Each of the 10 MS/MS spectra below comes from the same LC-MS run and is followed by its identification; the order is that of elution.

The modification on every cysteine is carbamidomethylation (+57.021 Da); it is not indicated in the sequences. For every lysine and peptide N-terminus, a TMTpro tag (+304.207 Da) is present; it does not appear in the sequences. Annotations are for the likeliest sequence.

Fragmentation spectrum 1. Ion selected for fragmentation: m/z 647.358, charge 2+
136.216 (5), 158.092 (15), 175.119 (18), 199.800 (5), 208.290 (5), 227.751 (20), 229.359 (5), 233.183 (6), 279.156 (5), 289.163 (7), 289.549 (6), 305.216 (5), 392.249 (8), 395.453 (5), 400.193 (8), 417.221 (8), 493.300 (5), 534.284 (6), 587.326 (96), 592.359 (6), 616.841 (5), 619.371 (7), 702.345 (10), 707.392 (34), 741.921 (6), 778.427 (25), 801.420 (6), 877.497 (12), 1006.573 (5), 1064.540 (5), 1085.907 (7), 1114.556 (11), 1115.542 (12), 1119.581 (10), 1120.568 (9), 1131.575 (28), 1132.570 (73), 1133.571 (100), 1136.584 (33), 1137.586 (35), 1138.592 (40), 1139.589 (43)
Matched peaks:
175.119  y1
289.163  y3
417.221  y4
587.326  y6
702.345  y7
801.420  y8
392.249  b1
493.300  b2
592.359  b3
707.392  b4
778.427  b5
877.497  b6
1119.581  b9
158.092  y1-NH3
400.193  y4-NH3
305.216  intact tag
Leading candidate: STVDAVQGGR
Certainty: almost certain, 99%
Not ruled out: n/a
Elemental formula: C47[13C]7H93N15[15N]2O19 | Organism: Homo sapiens | Neutral mass: 1292.701 Da

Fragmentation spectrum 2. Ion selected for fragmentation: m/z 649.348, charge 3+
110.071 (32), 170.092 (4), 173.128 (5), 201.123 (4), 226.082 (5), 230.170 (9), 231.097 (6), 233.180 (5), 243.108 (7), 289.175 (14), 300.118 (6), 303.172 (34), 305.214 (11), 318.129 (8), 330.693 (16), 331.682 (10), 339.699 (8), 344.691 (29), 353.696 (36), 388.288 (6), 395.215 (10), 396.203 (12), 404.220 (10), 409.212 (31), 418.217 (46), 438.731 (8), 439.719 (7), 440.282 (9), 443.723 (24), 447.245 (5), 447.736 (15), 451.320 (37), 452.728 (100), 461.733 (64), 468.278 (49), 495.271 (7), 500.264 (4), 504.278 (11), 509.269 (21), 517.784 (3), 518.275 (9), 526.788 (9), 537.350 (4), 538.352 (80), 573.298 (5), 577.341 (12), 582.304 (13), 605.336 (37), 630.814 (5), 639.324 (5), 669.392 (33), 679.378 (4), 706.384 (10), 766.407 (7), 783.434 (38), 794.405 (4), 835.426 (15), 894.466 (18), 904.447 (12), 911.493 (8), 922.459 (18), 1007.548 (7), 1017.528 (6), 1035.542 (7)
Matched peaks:
451.320  y1
538.352  y2
669.392  y3
783.434  y4
911.493  y5
468.278  b1
605.336  b2
303.172  b2^2
706.384  b3
353.696  b3^2
835.426  b4
418.217  b4^2
922.459  b5
461.733  b5^2
1035.542  b6
518.275  b6^2
582.304  b7^2
639.324  b8^2
766.407  y4-NH3
894.466  y5-NH3
447.245  y5-H2O^2
447.736  y5-NH3^2
1007.548  y6-NH3
504.278  y6-NH3^2
344.691  b3-H2O^2
409.212  b4-H2O^2
904.447  b5-H2O
452.728  b5-H2O^2
1017.528  b6-H2O
509.269  b6-H2O^2
573.298  b7-H2O^2
630.814  b8-NH3^2
440.282  a1
577.341  a2
173.128  SL-CO internal
201.123  SL internal
231.097  TE internal
243.108  QN internal
300.118  TES-H2O internal
318.129  TES internal
110.071  immonium H
305.214  intact tag
Leading candidate: YHTESLQNMSK
Certainty: almost certain, 99%
Not ruled out: n/a
Elemental formula: C72[13C]14H138N18[15N]4O26S | Organism: Homo sapiens | Neutral mass: 1945.022 Da

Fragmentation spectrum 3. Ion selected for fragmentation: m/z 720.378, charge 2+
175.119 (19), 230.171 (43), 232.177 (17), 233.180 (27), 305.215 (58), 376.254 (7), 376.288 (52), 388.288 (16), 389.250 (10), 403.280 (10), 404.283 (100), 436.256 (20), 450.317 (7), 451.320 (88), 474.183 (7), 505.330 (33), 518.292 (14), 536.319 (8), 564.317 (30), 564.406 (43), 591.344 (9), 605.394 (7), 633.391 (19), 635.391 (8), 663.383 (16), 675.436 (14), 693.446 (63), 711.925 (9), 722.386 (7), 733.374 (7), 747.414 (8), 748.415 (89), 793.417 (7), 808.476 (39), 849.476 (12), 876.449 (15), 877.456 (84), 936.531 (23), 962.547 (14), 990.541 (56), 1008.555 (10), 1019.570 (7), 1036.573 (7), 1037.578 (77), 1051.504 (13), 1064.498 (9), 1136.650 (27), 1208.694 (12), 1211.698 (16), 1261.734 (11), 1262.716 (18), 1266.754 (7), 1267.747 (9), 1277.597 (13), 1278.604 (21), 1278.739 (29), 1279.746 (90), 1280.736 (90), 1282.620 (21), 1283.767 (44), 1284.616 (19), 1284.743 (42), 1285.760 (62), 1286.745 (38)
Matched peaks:
175.119  y1
389.250  y3
518.292  y4
1064.498  y9
376.254  b1
591.344  b3
722.386  b4
793.417  b5
1051.504  b7
305.215  intact tag
Leading candidate: ASQMAEEITR
Certainty: highly likely, 90%
Not ruled out: n/a
Elemental formula: C53[13C]7H103N15[15N]2O21S | Organism: Homo sapiens | Neutral mass: 1438.741 Da
Probably co-isolated: VTQDELK, charge 2, m/z 720.93; its peaks: y1 451.320, b2 505.330, y2 564.406, b3 633.391, y3 693.446, b4 748.415, y4 808.476, b5 877.456, y5 936.531, b6 990.541, y6 1037.578

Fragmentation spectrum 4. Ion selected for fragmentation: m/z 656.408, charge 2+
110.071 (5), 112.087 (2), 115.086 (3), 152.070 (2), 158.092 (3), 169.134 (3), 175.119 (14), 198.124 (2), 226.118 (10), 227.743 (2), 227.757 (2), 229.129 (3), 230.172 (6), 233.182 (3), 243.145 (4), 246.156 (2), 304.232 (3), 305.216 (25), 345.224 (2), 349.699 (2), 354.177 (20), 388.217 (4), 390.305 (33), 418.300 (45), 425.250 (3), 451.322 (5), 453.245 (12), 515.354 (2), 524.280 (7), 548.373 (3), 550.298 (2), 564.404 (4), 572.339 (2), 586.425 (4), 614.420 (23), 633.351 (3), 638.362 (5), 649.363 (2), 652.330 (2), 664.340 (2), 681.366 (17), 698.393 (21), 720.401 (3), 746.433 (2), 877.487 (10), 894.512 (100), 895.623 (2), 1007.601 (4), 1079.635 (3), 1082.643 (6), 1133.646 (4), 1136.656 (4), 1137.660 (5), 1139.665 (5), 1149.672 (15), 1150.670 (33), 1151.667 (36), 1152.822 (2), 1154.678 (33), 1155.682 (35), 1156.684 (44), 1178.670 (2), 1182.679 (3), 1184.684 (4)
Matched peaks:
175.119  y1
246.156  y2
345.224  y3
698.393  y6
349.699  y6^2
894.512  y8
418.300  b1
515.354  b2
614.420  b3
158.092  y1-NH3
229.129  y2-NH3
681.366  y6-NH3
877.487  y8-NH3
390.305  a1
586.425  a3
198.124  PQ-CO internal
226.118  PQ internal
354.177  PQQ internal
453.245  VPQQ internal
524.280  PQQVA internal
550.298  PVPQQ internal
649.363  PVPQQV internal
112.087  immonium R-NH3
305.216  intact tag
Leading candidate: IPVPQQVAR
Certainty: almost certain, 99%
Not ruled out: n/a
Elemental formula: C53[13C]7H103N15[15N]2O15 | Organism: Homo sapiens | Neutral mass: 1310.801 Da

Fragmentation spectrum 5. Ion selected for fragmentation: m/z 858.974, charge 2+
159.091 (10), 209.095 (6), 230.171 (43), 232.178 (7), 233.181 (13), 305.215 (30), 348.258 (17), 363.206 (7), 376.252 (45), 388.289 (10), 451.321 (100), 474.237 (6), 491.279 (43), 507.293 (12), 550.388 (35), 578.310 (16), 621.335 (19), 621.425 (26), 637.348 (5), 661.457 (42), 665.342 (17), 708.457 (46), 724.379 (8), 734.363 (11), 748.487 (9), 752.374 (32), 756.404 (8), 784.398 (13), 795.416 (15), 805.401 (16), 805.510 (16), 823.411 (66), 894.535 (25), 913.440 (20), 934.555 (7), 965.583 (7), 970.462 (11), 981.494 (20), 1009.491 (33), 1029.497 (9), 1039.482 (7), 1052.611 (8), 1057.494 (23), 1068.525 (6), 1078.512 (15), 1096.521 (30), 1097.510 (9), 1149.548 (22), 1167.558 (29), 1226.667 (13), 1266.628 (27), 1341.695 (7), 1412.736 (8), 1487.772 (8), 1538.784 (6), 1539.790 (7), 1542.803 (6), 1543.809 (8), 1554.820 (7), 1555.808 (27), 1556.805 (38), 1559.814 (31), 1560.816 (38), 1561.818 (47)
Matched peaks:
451.321  y1
550.388  y2
621.425  y3
708.457  y4
894.535  y5
1052.611  y7
1226.667  y9
1341.695  y10
376.252  b1
491.279  b2
578.310  b3
665.342  b4
752.374  b5
823.411  b6
1009.491  b7
1096.521  b8
1167.558  b9
1266.628  b10
734.363  b5-H2O
805.401  b6-H2O
1078.512  b8-H2O
1149.548  b9-H2O
348.258  a1
637.348  a4
724.379  a5
795.416  a6
981.494  a7
1068.525  a8
159.091  immonium W
305.215  intact tag
Leading candidate: ADSSSAWSAVK
Certainty: almost certain, 99%
Not ruled out: n/a
Elemental formula: C63[13C]14H123N15[15N]4O24 | Organism: Homo sapiens | Neutral mass: 1715.933 Da

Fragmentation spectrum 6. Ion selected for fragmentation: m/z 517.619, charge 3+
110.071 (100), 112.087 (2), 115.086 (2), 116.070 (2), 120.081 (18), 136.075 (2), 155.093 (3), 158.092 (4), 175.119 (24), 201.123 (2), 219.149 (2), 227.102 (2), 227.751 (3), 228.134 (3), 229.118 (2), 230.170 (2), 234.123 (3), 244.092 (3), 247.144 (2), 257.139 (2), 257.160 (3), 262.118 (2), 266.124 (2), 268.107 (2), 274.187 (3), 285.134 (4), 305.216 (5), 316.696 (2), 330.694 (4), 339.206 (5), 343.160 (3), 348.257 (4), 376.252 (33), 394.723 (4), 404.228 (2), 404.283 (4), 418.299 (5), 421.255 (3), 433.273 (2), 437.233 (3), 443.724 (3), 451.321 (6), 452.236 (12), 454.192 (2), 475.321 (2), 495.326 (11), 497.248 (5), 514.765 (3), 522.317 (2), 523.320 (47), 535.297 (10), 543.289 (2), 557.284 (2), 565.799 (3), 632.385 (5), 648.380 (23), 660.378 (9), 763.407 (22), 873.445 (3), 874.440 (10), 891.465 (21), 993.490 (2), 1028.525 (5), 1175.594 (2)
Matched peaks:
175.119  y1
274.187  y2
421.255  y3
535.297  y4
648.380  y5
763.407  y6
891.465  y7
1028.525  y8
514.765  y8^2
1175.594  y9
376.252  b1
523.320  b2
660.378  b3
330.694  b3^2
394.723  b4^2
452.236  b5^2
565.799  b7^2
158.092  y1-NH3
257.160  y2-NH3
404.228  y3-NH3
873.445  y7-H2O
874.440  y7-NH3
437.233  y7-H2O^2
443.724  b5-NH3^2
557.284  b7-NH3^2
348.257  a1
495.326  a2
632.385  a3
201.123  DL-CO internal
219.149  FV-CO internal
228.134  LN internal
229.118  DL internal
234.123  NF-CO internal
244.092  QD internal
247.144  FV internal
257.139  FH-CO internal
262.118  NF internal
266.124  HQ internal
285.134  FH internal
343.160  DLN internal
110.071  immonium H
112.087  immonium R-NH3
120.081  immonium F
305.216  intact tag
Leading candidate: AFHQDLNFVR
Certainty: almost certain, 99%
Not ruled out: n/a
Elemental formula: C65[13C]7H108N18[15N]2O18 | Organism: Homo sapiens | Neutral mass: 1549.835 Da

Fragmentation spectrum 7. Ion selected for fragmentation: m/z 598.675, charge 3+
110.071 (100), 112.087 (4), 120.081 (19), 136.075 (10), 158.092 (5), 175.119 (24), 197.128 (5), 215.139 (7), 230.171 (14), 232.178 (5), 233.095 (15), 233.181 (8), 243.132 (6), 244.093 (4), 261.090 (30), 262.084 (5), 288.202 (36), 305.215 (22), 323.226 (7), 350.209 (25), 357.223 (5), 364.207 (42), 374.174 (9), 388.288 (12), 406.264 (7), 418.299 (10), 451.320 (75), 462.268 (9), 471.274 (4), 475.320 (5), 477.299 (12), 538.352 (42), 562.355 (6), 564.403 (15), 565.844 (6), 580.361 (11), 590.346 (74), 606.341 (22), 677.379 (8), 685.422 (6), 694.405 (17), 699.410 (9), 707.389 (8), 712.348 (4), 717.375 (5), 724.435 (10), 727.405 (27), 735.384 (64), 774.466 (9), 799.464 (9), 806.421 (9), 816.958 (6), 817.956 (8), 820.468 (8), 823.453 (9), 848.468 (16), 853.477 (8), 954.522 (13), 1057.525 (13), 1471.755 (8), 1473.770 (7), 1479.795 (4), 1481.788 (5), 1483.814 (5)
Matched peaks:
451.320  y1
564.403  y2
724.435  y3
853.477  y4
954.522  y5
418.299  b1
475.320  b2
590.346  b3
727.405  b4
364.207  b4^2
471.274  b6^2
462.268  b6-H2O^2
562.355  a3
699.410  a4
110.071  immonium H
305.215  intact tag
Leading candidate: IGDHITECLK
Certainty: almost certain, 99%
Not ruled out: n/a
Elemental formula: C66[13C]14H134N16[15N]4O23S | Organism: Homo sapiens | Neutral mass: 1793.003 Da

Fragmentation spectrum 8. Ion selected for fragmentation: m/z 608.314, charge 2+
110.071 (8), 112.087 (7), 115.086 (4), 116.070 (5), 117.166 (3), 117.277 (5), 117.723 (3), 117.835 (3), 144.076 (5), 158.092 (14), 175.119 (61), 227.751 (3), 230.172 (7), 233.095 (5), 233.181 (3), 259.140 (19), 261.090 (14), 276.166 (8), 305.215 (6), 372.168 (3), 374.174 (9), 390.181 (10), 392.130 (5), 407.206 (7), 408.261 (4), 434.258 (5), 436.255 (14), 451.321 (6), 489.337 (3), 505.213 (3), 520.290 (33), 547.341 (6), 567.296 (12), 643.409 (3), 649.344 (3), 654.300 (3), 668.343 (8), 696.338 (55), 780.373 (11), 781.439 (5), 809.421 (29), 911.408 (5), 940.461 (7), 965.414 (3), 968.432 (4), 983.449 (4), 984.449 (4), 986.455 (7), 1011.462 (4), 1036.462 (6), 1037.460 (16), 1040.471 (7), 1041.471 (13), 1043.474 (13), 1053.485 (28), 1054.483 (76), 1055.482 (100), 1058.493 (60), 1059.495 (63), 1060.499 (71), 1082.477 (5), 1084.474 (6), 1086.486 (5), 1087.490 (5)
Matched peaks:
175.119  y1
276.166  y2
407.206  y3
520.290  y4
780.373  y6
436.255  b1
567.296  b2
696.338  b3
809.421  b4
940.461  b5
158.092  y1-NH3
259.140  y2-NH3
390.181  y3-NH3
408.261  a1
668.343  a3
374.174  MEI internal
505.213  MEIM internal
112.087  immonium R-NH3
305.215  intact tag
Leading candidate: MMEIMTR
Certainty: almost certain, 99%
Not ruled out: n/a
Elemental formula: C44[13C]7H91N11[15N]2O14S3 | Organism: Homo sapiens | Neutral mass: 1214.613 Da

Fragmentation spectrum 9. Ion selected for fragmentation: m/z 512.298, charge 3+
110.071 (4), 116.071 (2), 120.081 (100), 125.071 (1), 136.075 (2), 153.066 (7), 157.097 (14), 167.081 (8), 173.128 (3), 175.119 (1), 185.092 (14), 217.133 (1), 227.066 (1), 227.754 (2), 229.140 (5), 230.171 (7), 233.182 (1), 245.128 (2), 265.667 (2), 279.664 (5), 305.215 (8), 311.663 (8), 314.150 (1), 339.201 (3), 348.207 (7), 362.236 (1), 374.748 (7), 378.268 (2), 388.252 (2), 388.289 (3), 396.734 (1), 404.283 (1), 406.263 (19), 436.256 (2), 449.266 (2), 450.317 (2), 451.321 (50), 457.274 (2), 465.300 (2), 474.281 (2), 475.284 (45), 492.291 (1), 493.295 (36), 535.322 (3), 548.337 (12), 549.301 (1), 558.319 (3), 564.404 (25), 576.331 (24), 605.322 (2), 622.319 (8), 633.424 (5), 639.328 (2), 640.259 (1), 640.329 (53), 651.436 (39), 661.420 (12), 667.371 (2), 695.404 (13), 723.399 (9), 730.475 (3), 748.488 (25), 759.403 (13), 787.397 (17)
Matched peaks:
451.321  y1
564.404  y2
651.436  y3
748.488  y4
374.748  y4^2
406.263  b1
493.295  b2
640.329  b3
787.397  b4
633.424  y3-H2O
730.475  y4-H2O
475.284  b2-H2O
576.331  b3-CH4SO
622.319  b3-H2O
723.399  b4-CH4SO
378.268  a1
465.300  a2
759.403  a4
157.097  PS-CO internal
167.081  PS-H2O internal
185.092  PS internal
217.133  FP-CO internal
245.128  FP internal
120.081  immonium F
305.215  intact tag
Leading candidate: TSM(ox)FPSLK
Certainty: almost certain, 99%
Not ruled out: n/a
Elemental formula: C57[13C]14H117N11[15N]4O19S | Organism: Homo sapiens | Neutral mass: 1533.872 Da

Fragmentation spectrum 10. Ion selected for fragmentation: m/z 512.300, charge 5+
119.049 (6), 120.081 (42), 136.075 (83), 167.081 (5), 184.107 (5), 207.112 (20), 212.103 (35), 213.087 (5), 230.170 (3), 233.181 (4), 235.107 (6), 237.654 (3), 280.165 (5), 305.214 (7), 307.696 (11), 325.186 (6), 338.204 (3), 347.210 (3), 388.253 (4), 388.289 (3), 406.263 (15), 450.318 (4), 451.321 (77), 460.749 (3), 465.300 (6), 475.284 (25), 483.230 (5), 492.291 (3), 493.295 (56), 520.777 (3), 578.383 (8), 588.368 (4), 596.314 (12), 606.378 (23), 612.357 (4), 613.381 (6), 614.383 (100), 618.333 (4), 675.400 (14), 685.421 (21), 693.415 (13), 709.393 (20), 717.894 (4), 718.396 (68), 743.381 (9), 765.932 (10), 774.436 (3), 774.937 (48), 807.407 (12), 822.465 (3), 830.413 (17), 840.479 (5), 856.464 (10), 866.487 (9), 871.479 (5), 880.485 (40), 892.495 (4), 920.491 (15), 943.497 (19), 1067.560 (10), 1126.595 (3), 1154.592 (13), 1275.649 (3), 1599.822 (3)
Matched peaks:
451.321  y1
614.383  y2
307.696  y2^2
685.421  y3
406.263  b1
493.295  b2
606.378  b3
693.415  b4
840.479  b5
612.357  b8^2
718.396  b10^2
774.937  b11^2
880.485  b13^2
475.284  b2-H2O
588.368  b3-H2O
675.400  b4-H2O
822.465  b5-H2O
709.393  b10-H2O^2
765.932  b11-H2O^2
871.479  b13-H2O^2
465.300  a2
578.383  a3
184.107  PN-CO internal
207.112  SF-CO internal
212.103  PN internal
213.087  PD internal
235.107  SF internal
325.186  LPN internal
483.230  NRPD internal
120.081  immonium F
136.075  immonium Y
305.214  intact tag
Leading candidate: TSLSFLNRPDLPNLAYK
Certainty: almost certain, 99%
Not ruled out: n/a
Elemental formula: C105[13C]14H191N25[15N]4O32 | Organism: Homo sapiens | Neutral mass: 2556.464 Da

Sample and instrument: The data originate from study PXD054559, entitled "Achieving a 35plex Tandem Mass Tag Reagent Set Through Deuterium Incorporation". The sample derives from Homo sapiens. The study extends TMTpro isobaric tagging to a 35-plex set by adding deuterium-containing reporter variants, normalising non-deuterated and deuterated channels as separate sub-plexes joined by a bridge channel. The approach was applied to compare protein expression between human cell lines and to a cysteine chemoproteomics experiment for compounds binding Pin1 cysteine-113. Sample details: material: cells. Proteins were proteolysed with trypsin. The spectra were recorded with HCD fragmentation.